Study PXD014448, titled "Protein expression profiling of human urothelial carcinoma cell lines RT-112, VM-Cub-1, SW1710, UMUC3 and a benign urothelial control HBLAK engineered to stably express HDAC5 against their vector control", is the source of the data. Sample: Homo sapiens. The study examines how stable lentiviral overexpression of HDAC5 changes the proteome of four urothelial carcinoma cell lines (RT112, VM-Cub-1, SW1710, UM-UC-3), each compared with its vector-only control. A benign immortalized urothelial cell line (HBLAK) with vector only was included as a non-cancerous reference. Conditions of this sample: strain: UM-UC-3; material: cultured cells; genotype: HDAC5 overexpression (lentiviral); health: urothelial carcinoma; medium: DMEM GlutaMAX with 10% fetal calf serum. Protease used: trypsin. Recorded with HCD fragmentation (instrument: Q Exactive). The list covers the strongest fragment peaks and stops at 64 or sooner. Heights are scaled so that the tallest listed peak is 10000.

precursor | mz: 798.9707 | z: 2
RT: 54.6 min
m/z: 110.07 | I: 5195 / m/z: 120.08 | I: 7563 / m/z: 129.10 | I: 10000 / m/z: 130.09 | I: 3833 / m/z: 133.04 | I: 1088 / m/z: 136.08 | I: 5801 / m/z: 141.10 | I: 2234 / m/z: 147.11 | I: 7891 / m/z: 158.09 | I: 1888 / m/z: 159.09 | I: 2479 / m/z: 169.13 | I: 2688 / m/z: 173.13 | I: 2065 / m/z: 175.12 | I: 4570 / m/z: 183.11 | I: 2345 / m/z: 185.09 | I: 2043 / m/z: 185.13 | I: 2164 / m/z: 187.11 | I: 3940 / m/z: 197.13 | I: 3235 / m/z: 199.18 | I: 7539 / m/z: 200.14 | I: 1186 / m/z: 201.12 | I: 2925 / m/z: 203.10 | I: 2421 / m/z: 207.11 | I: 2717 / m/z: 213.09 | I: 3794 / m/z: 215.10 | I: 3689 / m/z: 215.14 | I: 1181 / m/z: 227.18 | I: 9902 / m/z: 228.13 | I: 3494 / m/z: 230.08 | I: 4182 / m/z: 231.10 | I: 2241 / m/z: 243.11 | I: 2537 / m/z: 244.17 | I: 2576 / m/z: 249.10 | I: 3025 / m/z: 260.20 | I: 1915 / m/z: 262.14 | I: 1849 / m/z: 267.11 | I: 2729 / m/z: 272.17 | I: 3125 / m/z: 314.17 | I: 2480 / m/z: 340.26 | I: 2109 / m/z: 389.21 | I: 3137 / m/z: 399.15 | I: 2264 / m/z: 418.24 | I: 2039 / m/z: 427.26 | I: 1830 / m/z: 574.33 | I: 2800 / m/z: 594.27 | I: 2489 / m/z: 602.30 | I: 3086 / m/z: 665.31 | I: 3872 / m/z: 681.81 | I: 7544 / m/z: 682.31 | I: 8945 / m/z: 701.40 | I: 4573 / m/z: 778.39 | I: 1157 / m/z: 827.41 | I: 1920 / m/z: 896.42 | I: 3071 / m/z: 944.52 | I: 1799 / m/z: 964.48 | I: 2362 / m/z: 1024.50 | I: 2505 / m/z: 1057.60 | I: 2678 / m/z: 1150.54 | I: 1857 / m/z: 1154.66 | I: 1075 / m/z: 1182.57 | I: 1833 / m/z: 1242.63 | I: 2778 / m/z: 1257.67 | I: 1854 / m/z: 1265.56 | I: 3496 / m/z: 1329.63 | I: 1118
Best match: ILLAELEQLK[Carbamidomethyl]GQGK
ID confidence: 0.75
Competing matches: none
Observed mass: 1595.927 Da
Peaks accounted for:
m/z: 110.07 | I: 5195 <unassigned> / m/z: 120.08 | I: 7563 <unassigned> / m/z: 129.10 | I: 10000 <y(1)-H2O> / m/z: 130.09 | I: 3833 <y(1)-NH3> / m/z: 133.04 | I: 1088 <unassigned> / m/z: 136.08 | I: 5801 <unassigned> / m/z: 141.10 | I: 2234 <unassigned> / m/z: 147.11 | I: 7891 <y(1)> / m/z: 158.09 | I: 1888 <unassigned> / m/z: 159.09 | I: 2479 <unassigned> / m/z: 169.13 | I: 2688 <unassigned> / m/z: 173.13 | I: 2065 <unassigned> / m/z: 175.12 | I: 4570 <unassigned> / m/z: 183.11 | I: 2345 <unassigned> / m/z: 185.09 | I: 2043 <unassigned> / m/z: 185.13 | I: 2164 <unassigned> / m/z: 187.11 | I: 3940 <y(2)-NH3> / m/z: 197.13 | I: 3235 <unassigned> / m/z: 199.18 | I: 7539 <a(2)> / m/z: 200.14 | I: 1186 <unassigned> / m/z: 201.12 | I: 2925 <unassigned> / m/z: 203.10 | I: 2421 <unassigned> / m/z: 207.11 | I: 2717 <unassigned> / m/z: 213.09 | I: 3794 <unassigned> / m/z: 215.10 | I: 3689 <unassigned> / m/z: 215.14 | I: 1181 <unassigned> / m/z: 227.18 | I: 9902 <b(2)> / m/z: 228.13 | I: 3494 <unassigned> / m/z: 230.08 | I: 4182 <unassigned> / m/z: 231.10 | I: 2241 <unassigned> / m/z: 243.11 | I: 2537 <GQG internal> / m/z: 244.17 | I: 2576 <unassigned> / m/z: 249.10 | I: 3025 <unassigned> / m/z: 260.20 | I: 1915 <unassigned> / m/z: 262.14 | I: 1849 <unassigned> / m/z: 267.11 | I: 2729 <unassigned> / m/z: 272.17 | I: 3125 <unassigned> / m/z: 314.17 | I: 2480 <LAE internal> / m/z: 340.26 | I: 2109 <b(3)> / m/z: 389.21 | I: 3137 <y(4)> / m/z: 399.15 | I: 2264 <unassigned> / m/z: 418.24 | I: 2039 <unassigned> / m/z: 427.26 | I: 1830 <LLAE internal> / m/z: 574.33 | I: 2800 <y(5)> / m/z: 594.27 | I: 2489 <unassigned> / m/z: 602.30 | I: 3086 <unassigned> / m/z: 665.31 | I: 3872 <unassigned> / m/z: 681.81 | I: 7544 <unassigned> / m/z: 682.31 | I: 8945 <unassigned> / m/z: 701.40 | I: 4573 <unassigned> / m/z: 778.39 | I: 1157 <unassigned> / m/z: 827.41 | I: 1920 <unassigned> / m/z: 896.42 | I: 3071 <unassigned> / m/z: 944.52 | I: 1799 <y(8)> / m/z: 964.48 | I: 2362 <unassigned> / m/z: 1024.50 | I: 2505 <unassigned> / m/z: 1057.60 | I: 2678 <y(9)> / m/z: 1150.54 | I: 1857 <unassigned> / m/z: 1154.66 | I: 1075 <unassigned> / m/z: 1182.57 | I: 1833 <unassigned> / m/z: 1242.63 | I: 2778 <unassigned> / m/z: 1257.67 | I: 1854 <y(11)> / m/z: 1265.56 | I: 3496 <unassigned> / m/z: 1329.63 | I: 1118 <unassigned>